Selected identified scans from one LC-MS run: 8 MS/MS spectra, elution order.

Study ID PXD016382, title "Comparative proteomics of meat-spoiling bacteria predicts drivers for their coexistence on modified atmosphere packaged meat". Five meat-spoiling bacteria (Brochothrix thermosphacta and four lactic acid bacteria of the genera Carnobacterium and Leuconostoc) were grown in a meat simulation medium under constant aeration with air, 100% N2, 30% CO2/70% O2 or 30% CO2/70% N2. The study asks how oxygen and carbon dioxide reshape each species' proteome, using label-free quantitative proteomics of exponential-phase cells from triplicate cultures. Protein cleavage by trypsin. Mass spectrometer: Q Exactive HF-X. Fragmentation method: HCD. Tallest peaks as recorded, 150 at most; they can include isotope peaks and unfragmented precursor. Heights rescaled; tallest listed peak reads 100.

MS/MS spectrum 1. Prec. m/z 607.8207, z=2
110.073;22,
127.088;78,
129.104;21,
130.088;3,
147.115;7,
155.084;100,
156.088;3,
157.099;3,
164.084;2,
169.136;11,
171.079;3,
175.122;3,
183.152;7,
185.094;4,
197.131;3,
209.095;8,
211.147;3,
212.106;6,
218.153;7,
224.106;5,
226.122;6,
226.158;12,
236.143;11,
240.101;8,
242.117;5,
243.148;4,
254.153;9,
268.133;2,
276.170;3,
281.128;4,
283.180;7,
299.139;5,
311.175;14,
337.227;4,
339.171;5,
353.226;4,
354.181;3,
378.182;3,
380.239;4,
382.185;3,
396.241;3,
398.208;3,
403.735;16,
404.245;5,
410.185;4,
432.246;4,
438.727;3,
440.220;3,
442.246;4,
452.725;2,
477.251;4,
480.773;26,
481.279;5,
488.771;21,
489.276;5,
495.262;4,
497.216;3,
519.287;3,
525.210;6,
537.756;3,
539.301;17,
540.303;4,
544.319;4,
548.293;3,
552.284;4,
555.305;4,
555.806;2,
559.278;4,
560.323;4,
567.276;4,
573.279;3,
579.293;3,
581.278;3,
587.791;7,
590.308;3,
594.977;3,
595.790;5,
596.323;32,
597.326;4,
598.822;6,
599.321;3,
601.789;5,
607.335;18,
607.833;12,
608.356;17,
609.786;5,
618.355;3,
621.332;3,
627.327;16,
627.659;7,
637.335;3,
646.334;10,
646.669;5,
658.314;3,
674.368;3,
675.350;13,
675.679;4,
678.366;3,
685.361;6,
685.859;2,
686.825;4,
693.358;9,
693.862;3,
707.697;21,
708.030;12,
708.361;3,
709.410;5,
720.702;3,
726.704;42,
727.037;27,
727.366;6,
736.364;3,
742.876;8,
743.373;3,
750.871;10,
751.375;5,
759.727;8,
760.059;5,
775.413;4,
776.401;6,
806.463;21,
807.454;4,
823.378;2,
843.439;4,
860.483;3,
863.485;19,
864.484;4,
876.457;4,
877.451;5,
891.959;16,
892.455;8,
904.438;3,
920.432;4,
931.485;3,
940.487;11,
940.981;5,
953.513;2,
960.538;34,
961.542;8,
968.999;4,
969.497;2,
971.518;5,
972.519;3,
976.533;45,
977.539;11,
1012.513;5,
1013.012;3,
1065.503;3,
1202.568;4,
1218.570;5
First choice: [-17.0265]-QQVTTNGQVTR
Match confidence: 90%
Other candidates: -
Peak annotations:
311.175  a3
240.101  b2
212.106  a2
598.822  precursor-H2O^2
339.171  b3
876.457  y8
552.284  y10^2
775.413  y7
560.323  y5
599.321  precursor-H2O^2 iso1
175.122  y1
438.727  y8^2
440.220  b4
674.368  y6
276.170  y2
823.378  b8-NH3

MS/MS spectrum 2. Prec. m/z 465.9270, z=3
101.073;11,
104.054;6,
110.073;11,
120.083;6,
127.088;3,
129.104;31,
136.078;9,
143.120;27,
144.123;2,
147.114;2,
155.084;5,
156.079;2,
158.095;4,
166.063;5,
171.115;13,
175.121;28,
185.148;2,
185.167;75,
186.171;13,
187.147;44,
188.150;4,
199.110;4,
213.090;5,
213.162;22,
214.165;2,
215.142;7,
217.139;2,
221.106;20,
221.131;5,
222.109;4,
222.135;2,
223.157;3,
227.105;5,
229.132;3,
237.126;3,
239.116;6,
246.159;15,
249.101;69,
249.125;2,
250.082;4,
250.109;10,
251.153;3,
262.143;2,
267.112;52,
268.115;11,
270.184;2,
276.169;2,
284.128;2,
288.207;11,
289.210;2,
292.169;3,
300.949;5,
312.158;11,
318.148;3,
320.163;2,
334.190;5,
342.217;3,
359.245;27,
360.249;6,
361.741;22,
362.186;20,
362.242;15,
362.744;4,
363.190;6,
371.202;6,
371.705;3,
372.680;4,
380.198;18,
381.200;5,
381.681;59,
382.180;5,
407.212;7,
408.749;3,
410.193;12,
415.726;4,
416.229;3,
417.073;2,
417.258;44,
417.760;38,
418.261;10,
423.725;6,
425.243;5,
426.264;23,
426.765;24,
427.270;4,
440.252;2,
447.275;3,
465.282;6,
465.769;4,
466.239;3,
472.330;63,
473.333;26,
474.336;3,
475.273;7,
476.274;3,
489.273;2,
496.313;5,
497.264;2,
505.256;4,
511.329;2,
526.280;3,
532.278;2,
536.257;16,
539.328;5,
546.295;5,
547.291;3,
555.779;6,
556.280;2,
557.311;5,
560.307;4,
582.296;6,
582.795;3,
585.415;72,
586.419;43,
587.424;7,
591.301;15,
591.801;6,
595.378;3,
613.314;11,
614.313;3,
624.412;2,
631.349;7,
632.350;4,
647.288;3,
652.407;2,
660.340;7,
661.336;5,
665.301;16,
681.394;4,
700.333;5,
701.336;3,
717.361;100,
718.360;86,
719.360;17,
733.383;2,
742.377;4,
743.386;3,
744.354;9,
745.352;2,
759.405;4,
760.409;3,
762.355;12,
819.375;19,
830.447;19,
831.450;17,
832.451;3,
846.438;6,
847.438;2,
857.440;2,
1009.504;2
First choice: KVPDVLMSGNHAK
Match confidence: 90%
Other candidates: -
Peak annotations:
129.104  y1-H2O
613.314  y6
110.073  immonium H
744.354  y7
104.054  immonium M
539.328  b5
372.680  y7^2
526.280  y5
614.313  y6 iso1
440.252  b4
652.407  b6
745.352  y7 iso1
147.114  y1
511.329  a5
857.440  y8
624.412  a6
Likely co-fragmented peptide: LGPEEMTR, charge 2, m/z 466.74; its peaks: b2 171.115, y1 175.121, y2 276.169, y3 407.212, y4 536.257, y5 665.301, y6 762.355, y7 819.375

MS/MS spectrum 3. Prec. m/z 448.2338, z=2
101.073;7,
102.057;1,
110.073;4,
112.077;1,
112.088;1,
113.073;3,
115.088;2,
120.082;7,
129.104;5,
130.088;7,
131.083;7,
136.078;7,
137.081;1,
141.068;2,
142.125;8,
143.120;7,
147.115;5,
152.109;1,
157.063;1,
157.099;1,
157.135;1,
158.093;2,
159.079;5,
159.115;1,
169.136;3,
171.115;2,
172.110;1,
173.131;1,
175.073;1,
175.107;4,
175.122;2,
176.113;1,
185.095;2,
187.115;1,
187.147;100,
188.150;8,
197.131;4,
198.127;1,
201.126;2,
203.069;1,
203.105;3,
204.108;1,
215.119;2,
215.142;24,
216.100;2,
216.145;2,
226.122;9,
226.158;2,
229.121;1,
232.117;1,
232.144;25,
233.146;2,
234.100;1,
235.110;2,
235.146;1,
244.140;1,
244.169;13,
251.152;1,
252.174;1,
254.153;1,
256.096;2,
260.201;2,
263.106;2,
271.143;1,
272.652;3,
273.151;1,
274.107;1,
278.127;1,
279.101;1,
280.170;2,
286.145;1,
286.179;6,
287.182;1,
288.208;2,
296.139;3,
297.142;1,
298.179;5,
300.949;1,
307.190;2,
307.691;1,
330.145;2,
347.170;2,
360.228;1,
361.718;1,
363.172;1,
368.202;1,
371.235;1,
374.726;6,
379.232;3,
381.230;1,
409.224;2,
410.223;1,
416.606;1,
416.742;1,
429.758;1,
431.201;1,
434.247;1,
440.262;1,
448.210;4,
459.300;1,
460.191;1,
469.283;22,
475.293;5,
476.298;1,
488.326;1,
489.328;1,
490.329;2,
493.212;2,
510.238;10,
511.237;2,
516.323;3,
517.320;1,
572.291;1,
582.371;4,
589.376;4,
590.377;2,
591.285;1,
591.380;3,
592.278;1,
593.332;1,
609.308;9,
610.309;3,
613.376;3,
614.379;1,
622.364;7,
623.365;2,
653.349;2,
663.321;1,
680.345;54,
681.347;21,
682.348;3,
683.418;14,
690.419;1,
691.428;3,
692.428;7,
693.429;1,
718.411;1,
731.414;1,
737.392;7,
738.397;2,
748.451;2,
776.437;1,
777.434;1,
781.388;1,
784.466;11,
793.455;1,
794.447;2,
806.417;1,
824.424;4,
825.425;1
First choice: ASDFSQLK
Match confidence: 90%
Other candidates: -
Peak annotations:
120.082  immonium F
737.392  y6
101.073  immonium Q
622.364  y5
130.088  y1-NH3
131.083  a2
159.079  b2
129.104  y1-H2O
475.293  y4
147.115  y1
824.424  y7
260.201  y2
738.397  y6 iso1
256.096  b3-H2O
623.365  y5 iso1
141.068  b2-H2O
825.425  y7 iso1
274.107  b3
371.235  y3-NH3
476.298  y4 iso1
806.417  y7-H2O

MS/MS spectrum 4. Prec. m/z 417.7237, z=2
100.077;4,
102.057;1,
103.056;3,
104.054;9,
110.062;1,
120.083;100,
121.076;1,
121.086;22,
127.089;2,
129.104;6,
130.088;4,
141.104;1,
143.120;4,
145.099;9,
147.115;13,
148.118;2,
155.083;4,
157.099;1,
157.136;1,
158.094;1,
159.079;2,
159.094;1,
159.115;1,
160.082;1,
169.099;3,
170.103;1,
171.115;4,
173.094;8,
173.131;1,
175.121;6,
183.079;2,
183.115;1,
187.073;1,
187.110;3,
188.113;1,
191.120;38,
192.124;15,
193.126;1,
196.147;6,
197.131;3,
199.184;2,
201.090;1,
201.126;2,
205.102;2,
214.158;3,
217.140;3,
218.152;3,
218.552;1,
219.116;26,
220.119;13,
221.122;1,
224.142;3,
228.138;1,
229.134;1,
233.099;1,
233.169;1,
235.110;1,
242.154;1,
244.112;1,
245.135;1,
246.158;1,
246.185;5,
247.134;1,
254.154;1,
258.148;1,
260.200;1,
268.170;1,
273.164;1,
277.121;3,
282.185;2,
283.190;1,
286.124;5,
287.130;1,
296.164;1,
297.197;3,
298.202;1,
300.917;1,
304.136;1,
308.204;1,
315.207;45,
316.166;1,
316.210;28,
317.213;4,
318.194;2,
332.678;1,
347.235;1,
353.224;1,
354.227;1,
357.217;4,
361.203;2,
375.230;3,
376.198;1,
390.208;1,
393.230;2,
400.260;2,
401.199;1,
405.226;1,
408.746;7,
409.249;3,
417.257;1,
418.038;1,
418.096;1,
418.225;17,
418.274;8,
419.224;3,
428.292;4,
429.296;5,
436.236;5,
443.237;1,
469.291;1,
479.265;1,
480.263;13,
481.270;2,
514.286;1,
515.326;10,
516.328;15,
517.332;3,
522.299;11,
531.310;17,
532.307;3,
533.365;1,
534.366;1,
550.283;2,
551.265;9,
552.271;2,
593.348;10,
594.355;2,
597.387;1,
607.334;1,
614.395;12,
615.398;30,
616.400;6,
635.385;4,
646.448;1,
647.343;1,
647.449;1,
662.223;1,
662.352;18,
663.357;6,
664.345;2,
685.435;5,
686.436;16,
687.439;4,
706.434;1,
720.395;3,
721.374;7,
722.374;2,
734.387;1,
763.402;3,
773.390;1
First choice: ATMLGWR
Match confidence: 90%
Other candidates: -
Peak annotations:
662.352  y5
531.310  y4
104.054  immonium M
145.099  a2
173.094  b2
175.121  y1
663.357  y5 iso1
286.124  b3-H2O
155.083  b2-H2O
763.402  y6
361.203  y2
304.136  b3
158.094  y1-NH3
401.199  y3-NH3
514.286  y4-NH3
159.094  immonium W
287.130  b3-H2O iso1
Likely co-fragmented peptide: FAVSLPAK, charge 2, m/z 416.76; its peaks: y1 147.115, y2 218.152, b2 219.116, y3 315.207, y4 428.292, y5 515.326, y6 614.395, y7 685.435

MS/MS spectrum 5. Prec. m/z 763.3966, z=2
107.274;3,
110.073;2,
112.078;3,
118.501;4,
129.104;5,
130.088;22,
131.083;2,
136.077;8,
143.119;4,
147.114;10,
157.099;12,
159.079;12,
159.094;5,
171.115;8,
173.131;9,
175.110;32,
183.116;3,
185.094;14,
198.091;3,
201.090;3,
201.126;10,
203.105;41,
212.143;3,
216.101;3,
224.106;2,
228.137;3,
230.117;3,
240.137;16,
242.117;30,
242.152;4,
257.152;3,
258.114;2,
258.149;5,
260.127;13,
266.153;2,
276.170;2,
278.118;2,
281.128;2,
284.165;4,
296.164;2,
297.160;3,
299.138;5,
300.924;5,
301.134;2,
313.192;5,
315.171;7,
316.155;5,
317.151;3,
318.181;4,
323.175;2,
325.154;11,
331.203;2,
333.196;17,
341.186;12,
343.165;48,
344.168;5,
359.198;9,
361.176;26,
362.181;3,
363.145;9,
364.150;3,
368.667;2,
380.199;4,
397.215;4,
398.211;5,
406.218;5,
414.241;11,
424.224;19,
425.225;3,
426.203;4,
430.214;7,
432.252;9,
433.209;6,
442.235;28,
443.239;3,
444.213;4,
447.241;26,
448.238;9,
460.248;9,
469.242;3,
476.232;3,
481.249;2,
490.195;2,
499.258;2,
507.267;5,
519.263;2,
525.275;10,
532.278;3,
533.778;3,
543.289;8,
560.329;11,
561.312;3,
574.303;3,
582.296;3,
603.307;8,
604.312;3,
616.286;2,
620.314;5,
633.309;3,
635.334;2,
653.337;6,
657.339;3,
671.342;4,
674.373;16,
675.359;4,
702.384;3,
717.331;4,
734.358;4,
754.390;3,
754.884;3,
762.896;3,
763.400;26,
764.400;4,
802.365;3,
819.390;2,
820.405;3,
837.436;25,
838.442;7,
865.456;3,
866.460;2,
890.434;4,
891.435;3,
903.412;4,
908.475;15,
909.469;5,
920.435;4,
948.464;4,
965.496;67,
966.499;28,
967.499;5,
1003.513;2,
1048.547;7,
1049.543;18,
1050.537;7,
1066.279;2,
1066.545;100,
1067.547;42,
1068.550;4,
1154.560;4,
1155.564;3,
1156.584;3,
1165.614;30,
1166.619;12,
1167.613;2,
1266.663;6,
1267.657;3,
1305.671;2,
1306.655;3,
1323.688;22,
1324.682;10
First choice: TTGTVTGAYNLNWK
Match confidence: 99%
Other candidates: -
Peak annotations:
1066.545  y9
965.496  y8
343.165  b4-H2O
1067.547  y9 iso1
203.105  b2
175.110  a2
242.117  b3-H2O
1165.614  y10
442.235  b5-H2O
361.176  b4
447.241  y3
763.400  precursor^2
837.436  y6
1323.688  y12
130.088  y1-NH3
333.196  y2
240.137  internal GTV-H2O
674.373  y5
908.475  y7
185.094  b2-H2O
260.127  b3
159.079  internal TG
1166.619  y10 iso1
560.329  y4
1324.682  y12 iso1
201.126  internal TV
147.114  y1
359.198  internal TGTV
173.131  internal TV-CO
460.248  b5
432.252  a5
543.289  b6-H2O
136.077  immonium Y
838.442  y6 iso1
430.214  y3-NH3
653.337  y12-H2O^2
1266.663  y11
129.104  y1-H2O
159.094  immonium W
344.168  b4-H2O iso1
258.149  internal GTV
948.464  y8-NH3
1068.550  y9 iso2
671.342  b8-H2O
754.390  precursor-H2O^2
820.405  y6-NH3
183.116  internal TV-H2O
657.339  y5-NH3
1267.657  y11 iso1
533.778  y9^2
362.181  b4 iso1
1306.655  y12-NH3
574.303  y10-H2O^2
230.117  internal TGA
228.137  internal NL
443.239  b5-H2O iso1
301.134  internal NW
278.118  internal YN
131.083  internal TG-CO
1167.613  y10 iso2
1305.671  y12-H2O
Likely co-fragmented peptide: VAAEGMTYVAVDGNK, charge 2, m/z 762.88; its peaks: b2 171.115, b3 242.152, y3 318.181, y4 433.209, y5 532.278, y7 702.384, y8 865.456, y9 966.499, y11 1154.560

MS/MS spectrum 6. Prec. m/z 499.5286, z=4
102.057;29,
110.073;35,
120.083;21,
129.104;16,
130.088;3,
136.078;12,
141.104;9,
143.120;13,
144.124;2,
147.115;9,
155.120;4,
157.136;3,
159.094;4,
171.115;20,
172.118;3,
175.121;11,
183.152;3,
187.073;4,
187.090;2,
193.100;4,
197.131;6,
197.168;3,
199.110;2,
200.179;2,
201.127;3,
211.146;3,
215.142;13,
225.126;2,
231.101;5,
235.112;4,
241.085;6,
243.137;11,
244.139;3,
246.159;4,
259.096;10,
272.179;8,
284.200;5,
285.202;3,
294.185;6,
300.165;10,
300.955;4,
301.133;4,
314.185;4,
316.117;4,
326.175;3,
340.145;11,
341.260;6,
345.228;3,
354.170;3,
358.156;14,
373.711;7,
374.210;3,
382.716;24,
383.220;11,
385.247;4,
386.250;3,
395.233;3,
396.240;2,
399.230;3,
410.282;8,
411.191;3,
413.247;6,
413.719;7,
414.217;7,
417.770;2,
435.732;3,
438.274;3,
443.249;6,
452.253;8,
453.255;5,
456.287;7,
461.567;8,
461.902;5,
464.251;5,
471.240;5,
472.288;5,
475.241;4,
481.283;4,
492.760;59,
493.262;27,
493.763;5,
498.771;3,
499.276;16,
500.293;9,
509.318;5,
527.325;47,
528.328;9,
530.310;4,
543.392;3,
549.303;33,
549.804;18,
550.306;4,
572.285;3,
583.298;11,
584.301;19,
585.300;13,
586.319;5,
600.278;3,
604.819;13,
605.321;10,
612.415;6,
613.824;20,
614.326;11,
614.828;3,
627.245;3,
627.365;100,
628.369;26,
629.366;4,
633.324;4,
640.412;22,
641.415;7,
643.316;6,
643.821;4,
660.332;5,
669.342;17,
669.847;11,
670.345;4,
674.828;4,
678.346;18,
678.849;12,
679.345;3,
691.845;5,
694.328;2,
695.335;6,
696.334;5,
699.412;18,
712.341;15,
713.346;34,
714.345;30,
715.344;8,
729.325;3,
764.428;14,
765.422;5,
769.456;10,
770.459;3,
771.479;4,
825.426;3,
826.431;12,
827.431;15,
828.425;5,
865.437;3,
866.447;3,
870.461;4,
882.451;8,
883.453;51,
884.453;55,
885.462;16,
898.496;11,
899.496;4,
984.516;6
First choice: KVLDAIEELGYHPNAVAR
Match confidence: 99%
Other candidates: -
Peak annotations:
627.365  y6
492.760  y9^2
527.325  b5
110.073  immonium H
549.303  y10^2
102.057  immonium E
493.262  y9^2 iso1
628.369  y6 iso1
382.716  y7^2
640.412  b6
613.824  y11^2
678.346  y12^2
549.804  y10^2 iso1
669.342  y12-H2O^2
358.156  internal GYH
764.428  y7
604.819  y11-H2O^2
215.142  internal IE-CO
678.849  y12^2 iso1
136.078  immonium Y
383.220  y7^2 iso1
243.137  internal IE
669.847  y12-H2O^2 iso1
614.326  y11^2 iso1
175.121  y1
898.496  b8
605.321  y11-H2O^2 iso1
769.456  b7
259.096  internal EE
528.328  b5 iso1
641.415  b6 iso1
456.287  b4
241.085  internal EE-H2O
984.516  y9
612.415  a6
341.260  b3
453.255  internal PNAVA
509.318  b5-H2O
464.251  y8^2
471.240  internal LGYH
231.101  internal EE-CO
493.763  y9^2 iso2
301.133  internal YH
314.185  y6^2
246.159  y2
550.306  y10^2 iso2
899.496  b8 iso1
530.310  y5
670.345  y12-H2O^2 iso2
187.073  internal DA
438.274  b4-H2O
244.139  internal IE iso1
345.228  y3
770.459  b7 iso1
679.345  y12^2 iso2
614.828  y11^2 iso2
211.146  b2-NH3
399.230  internal VLDA
200.179  a2
225.126  internal IE-H2O
Likely co-fragmented peptide: LGIEMGTFK, charge 2, m/z 498.27; its peaks: y1 147.115, b2 171.115, b3 284.200, y2 294.185, y3 395.233, b4 413.247, y4 452.253, y5 583.298, y6 712.341, y7 825.426, y8 882.451

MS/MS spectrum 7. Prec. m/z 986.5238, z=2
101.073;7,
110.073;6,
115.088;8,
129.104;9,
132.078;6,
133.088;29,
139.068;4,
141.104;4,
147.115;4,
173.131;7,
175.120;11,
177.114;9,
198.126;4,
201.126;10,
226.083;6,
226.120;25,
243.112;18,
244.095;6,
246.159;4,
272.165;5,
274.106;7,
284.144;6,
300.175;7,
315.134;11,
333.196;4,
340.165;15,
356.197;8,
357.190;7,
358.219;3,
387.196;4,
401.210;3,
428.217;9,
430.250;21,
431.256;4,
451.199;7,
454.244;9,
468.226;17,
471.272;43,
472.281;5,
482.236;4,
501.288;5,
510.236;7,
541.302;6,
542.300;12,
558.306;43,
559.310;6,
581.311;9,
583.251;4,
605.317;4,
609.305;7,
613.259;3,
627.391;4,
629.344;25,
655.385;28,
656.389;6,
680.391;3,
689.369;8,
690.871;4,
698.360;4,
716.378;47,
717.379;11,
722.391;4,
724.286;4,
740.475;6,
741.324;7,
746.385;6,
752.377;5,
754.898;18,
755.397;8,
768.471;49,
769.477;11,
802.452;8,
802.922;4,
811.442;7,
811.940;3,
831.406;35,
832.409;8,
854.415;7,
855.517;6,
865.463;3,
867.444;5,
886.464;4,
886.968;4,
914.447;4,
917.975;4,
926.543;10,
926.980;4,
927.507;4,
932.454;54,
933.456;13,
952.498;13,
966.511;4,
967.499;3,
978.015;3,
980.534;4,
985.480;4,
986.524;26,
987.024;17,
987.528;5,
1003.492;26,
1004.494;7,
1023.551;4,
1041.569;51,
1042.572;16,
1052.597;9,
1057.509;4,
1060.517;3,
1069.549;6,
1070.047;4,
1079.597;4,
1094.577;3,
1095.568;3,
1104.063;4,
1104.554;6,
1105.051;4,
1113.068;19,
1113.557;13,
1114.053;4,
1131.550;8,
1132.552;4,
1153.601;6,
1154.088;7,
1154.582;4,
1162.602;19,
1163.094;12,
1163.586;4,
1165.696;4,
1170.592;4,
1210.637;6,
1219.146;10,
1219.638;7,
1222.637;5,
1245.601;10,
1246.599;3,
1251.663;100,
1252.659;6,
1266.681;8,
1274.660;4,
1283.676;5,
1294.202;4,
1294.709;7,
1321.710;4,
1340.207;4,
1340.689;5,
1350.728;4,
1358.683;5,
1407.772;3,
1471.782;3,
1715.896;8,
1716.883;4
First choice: SLAENYELHILSTAPWK
Match confidence: 90%
Other candidates: -
Peak annotations:
986.524  precursor^2
430.250  y3
987.024  precursor^2 iso1
201.126  b2
129.104  y1-H2O
1052.597  y9
802.452  y7
689.369  y6
173.131  a2
110.073  immonium H
501.288  y4
987.528  precursor^2 iso2
272.165  b3
1283.676  b11
1057.509  b9
886.464  y15^2
1170.592  b10
431.256  y3 iso1
1165.696  y10
147.115  y1
333.196  y2
886.968  y15^2 iso1
978.015  precursor-NH3^2
401.210  b4

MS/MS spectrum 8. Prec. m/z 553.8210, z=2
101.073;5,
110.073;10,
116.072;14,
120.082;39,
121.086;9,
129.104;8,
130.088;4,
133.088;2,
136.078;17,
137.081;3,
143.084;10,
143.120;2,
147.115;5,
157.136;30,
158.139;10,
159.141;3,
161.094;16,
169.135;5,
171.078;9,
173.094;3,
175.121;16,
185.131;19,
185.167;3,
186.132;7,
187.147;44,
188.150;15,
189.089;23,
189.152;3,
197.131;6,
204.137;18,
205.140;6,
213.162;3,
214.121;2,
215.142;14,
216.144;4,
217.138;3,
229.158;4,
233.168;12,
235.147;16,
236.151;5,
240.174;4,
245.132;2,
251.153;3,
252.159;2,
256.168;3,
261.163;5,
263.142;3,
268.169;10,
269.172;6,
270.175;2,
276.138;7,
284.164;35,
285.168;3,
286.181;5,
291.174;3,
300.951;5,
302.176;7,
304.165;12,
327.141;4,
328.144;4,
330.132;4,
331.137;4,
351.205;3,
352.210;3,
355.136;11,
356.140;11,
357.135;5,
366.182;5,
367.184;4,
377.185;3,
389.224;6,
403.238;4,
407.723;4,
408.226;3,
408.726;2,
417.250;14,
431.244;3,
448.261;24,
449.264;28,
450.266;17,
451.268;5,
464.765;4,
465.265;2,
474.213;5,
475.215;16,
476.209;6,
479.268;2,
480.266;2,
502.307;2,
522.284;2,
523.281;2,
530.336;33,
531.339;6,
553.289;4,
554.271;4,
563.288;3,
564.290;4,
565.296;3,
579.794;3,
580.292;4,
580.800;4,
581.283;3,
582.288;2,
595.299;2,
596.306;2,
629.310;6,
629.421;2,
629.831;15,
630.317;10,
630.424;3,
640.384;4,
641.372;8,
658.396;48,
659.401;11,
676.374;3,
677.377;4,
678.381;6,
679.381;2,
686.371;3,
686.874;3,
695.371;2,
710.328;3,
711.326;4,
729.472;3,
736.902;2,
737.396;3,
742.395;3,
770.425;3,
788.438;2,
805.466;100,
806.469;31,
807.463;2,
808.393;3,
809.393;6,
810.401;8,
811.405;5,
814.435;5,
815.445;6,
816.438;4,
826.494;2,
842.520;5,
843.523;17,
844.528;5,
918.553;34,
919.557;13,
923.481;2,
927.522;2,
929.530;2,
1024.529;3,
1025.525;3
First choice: STIFQLLER
Match confidence: 99%
Other candidates: -
Peak annotations:
805.466  y6
658.396  y5
187.147  internal TI-CO
120.082  immonium F
284.164  b3-H2O
918.553  y7
530.336  y4
806.469  y6 iso1
189.089  b2
161.094  a2
175.121  y1
188.150  internal TI-CO iso1
417.250  y3
215.142  internal TI
919.557  y7 iso1
233.168  internal IF-CO
304.165  y2
659.401  y5 iso1
121.086  immonium F iso1
171.078  b2-H2O
641.372  y5-NH3
276.138  internal FQ
302.176  b3
389.224  internal IFQ
197.131  internal TI-H2O
531.339  y4 iso1
261.163  internal IF
101.073  immonium Q
640.384  y5-H2O
403.238  y6^2
216.144  internal TI iso1
189.152  internal TI-CO iso2
285.168  b3-H2O iso1
788.438  y6-NH3
502.307  internal IFQL